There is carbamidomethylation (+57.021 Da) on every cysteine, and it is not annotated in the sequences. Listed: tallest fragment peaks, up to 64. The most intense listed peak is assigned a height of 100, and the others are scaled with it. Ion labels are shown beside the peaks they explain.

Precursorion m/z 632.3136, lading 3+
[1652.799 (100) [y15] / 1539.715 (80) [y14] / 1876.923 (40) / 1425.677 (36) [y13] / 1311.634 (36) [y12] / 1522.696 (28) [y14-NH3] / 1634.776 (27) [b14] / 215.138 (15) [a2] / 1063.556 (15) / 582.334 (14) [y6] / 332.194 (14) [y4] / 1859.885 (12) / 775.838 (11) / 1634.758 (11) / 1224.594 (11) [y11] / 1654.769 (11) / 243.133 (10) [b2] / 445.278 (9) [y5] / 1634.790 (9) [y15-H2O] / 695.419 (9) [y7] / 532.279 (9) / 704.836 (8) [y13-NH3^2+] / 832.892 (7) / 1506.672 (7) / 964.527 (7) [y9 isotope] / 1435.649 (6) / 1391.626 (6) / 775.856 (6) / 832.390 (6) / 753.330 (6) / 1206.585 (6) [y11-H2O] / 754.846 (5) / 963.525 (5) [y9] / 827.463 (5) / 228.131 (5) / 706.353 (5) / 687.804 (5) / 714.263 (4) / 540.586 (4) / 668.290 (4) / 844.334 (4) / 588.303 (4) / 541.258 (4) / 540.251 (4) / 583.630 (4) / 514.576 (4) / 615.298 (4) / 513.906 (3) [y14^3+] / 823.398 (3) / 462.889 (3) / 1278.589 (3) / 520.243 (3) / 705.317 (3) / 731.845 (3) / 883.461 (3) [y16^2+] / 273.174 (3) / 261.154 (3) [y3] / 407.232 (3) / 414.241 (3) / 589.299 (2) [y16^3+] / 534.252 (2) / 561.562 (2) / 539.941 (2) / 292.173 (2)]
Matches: {"ELLNNSCTHMLHLAGGK": 0.99}
Modifications: only the fixed ones
Mass error: +0.0 ppm
Source protein: ABC transporter ATP-binding protein (CCNA_01769, A0A0H3C913)
Residues: 203-219
Protein's organism: Caulobacter vibrioides
Measured neutral mass: 1893.919 Da
Order not fixed by the main ion series: C7-T8, H9-M10, G15-K17

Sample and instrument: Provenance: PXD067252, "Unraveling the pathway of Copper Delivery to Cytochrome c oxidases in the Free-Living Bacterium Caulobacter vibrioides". Sample species: Caulobacter vibrioides NA1000. Protein cleavage by trypsin. Mass spectrometer: timsTOF Pro.